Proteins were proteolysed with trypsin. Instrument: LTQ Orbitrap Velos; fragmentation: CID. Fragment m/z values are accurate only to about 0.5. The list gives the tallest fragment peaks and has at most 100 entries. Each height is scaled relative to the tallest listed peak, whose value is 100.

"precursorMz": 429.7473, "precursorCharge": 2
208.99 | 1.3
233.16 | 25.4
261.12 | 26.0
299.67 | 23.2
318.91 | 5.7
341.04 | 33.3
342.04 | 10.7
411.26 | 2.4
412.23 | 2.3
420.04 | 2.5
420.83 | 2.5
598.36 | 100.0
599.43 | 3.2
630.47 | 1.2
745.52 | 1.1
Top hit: LFPWAPK (prob. 0.90)
Bond coverage: 2 of 6
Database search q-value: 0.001
Precursor neutral mass: 857.480 Da
Residues whose order the peaks leave open: P3-K7
Peak labels: y(5) 598.36 | b(2) 261.12 | a(2) 233.16 | y(5) 2+ 299.67 | y(5) iso1 599.43 | y(6) 745.52